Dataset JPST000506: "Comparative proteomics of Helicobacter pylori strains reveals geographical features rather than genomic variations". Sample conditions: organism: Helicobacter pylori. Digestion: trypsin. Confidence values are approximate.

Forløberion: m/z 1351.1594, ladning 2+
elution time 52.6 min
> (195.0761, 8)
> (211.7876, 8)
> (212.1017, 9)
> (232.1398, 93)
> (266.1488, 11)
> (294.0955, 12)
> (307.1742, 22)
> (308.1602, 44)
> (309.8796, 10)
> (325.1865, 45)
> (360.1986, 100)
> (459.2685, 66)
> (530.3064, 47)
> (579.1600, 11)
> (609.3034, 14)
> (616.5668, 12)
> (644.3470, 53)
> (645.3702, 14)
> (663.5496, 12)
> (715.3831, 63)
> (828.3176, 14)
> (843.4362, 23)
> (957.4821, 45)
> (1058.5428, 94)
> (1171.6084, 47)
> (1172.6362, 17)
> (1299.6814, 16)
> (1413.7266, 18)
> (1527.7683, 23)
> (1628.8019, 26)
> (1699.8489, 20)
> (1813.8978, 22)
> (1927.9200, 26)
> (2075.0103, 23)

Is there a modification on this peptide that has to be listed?
Nope.

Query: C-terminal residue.
Arginine, i.e. R.

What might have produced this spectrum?
NPISGSAFNNATNNQLTNQANAVQGR
Certainty: almost certain
Other candidates: none found

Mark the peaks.
360.20: y3
1058.54: y10
232.14: y2
459.27: y4
715.38: y7
644.35: y6
530.31: y5
1171.61: y11
325.19: b3
957.48: y9
308.16: b3-NH3
1628.80: y15
1927.92: y18
2075.01: y19
843.44: y8
1527.77: y14
1813.90: y17
307.17: b3-H2O
1699.85: y16
1413.73: y13
1299.68: y12
609.30: b7-H2O
212.10: b2
195.08: b2-NH3

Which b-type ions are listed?
b2 and b3.